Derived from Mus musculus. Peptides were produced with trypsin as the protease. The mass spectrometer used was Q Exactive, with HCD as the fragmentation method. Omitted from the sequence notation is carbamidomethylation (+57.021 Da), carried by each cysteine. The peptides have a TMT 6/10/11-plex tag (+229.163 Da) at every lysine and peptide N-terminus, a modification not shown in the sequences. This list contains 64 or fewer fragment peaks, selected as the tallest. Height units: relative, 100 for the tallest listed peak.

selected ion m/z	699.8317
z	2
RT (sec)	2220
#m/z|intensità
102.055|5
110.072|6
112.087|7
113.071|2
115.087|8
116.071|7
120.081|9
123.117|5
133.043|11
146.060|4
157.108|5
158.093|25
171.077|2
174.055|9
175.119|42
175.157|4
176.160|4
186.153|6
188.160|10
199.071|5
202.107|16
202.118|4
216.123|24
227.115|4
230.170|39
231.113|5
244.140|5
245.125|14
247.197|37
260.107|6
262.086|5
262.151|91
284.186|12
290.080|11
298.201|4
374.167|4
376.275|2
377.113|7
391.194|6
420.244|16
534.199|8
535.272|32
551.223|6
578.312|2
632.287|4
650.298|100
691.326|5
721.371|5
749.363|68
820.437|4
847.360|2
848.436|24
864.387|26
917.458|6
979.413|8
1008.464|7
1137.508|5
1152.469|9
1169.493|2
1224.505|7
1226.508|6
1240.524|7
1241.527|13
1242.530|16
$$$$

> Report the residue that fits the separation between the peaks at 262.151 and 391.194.
Gap 129.043: glutamate (E), residue mass 129.043.

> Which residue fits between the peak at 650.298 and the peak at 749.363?
They sit 99.065 apart, and that matches valine (V) (residue mass 99.068).

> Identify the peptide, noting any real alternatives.
W(kyn)DDVVCESR, highly likely

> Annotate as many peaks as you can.
mz,ion
650.30,b3+
262.15,y2+
749.36,b4+
175.12,y1+
230.17,whole tag
535.27,b2+
864.39,y7+
158.09,y1-NH3+
848.44,b5+
420.24,b1+
245.13,y2-NH3+
290.08,int(CE)
133.04,imm. C(cam)
534.20,y4-NH3+
979.41,y8+
377.11,int(CES)
1008.46,b6+
112.09,imm. R-NH3
391.19,y3+
260.11,int(VC)
551.22,y4+
721.37,a4+
102.06,imm. E
1137.51,b7+
262.09,int(CE-CO)
244.14,y2-H2O+
157.11,y1-H2O+
632.29,b3-H2O+
374.17,y3-NH3+
820.44,a5+
847.36,y7-NH3+

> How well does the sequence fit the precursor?
We calculate m/z 699.8297, so the error is +2.9 ppm.